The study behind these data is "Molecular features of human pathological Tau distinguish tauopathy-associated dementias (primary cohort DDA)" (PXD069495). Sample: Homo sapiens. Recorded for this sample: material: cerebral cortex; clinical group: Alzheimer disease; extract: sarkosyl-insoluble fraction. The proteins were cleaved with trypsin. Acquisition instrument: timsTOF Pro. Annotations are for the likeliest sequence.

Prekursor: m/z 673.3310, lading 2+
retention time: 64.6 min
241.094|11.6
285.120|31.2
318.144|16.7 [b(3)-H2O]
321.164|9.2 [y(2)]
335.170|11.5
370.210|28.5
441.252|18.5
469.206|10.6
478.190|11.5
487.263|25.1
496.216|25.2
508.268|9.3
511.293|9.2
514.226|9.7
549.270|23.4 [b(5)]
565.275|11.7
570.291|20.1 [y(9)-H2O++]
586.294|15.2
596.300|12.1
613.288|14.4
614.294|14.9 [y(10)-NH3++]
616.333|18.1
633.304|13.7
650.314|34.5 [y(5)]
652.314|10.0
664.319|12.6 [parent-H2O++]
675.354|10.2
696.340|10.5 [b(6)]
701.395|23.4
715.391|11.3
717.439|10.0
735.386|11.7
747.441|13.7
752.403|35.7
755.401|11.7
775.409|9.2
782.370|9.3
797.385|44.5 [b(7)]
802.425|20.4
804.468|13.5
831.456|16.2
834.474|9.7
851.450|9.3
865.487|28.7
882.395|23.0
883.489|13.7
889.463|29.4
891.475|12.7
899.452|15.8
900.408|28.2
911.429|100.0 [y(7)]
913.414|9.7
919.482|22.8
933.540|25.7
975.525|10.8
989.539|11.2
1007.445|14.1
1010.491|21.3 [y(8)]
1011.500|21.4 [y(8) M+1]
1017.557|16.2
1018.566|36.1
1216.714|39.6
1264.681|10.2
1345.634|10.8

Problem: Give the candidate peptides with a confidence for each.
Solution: TSFVNFTDIC(pam)K (0.99)

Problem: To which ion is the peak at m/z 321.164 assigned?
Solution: The ion y(2) gives the peak at m/z 321.164; it corresponds to the last 2 residues (CK), charge 1+.